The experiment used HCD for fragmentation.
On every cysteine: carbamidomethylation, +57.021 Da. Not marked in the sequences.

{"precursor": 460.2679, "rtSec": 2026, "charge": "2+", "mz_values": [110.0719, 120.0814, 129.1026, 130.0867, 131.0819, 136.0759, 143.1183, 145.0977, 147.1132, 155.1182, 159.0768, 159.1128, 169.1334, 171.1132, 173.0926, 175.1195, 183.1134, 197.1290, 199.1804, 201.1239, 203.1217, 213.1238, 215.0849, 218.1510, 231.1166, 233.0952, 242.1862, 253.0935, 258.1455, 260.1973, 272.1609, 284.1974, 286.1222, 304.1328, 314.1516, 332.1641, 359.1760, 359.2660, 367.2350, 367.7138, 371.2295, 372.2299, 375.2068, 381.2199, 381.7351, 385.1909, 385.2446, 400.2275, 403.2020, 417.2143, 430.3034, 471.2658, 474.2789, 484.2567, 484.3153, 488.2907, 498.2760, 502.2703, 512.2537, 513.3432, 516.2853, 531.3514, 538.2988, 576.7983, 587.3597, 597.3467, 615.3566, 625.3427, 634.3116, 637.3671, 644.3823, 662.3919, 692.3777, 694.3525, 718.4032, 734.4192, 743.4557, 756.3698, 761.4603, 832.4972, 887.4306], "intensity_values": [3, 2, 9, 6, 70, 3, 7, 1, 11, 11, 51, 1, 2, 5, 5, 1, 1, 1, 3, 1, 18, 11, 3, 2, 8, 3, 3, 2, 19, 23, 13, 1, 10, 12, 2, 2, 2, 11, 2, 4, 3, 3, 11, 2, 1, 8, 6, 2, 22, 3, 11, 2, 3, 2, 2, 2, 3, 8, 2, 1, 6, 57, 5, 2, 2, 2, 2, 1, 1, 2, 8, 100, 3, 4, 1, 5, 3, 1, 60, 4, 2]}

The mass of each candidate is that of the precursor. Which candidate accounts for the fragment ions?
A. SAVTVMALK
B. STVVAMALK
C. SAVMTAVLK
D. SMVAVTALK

C

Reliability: very high, 99%
What each peak is:
y1-H2O: 129.1026
y1-NH3: 130.0867
a2: 131.0819
int(AV-CO): 143.1183
int(TA-CO): 145.0977
y1: 147.1132
b2: 159.0768
int(AV): 171.1132
int(TA): 173.0926
int(VM-CO): 203.1217
int(MT-H2O): 215.0849
int(VM): 231.1166
int(MT): 233.0952
y2-H2O: 242.1862
b3: 258.1455
y2: 260.1973
int(TAV): 272.1609
int(AVL): 284.1974
int(MTA-H2O): 286.1222
int(MTA): 304.1328
int(VMT-H2O): 314.1516
int(VMT): 332.1641
y3: 359.2660
y7-H2O++: 372.2299
int(TAVL): 385.2446
int(AVMT): 403.2020
y4: 430.3034
y5-H2O: 513.3432
y5: 531.3514
y6-H2O: 644.3823
y6: 662.3919
y7-H2O: 743.4557
y7: 761.4603
y8: 832.4972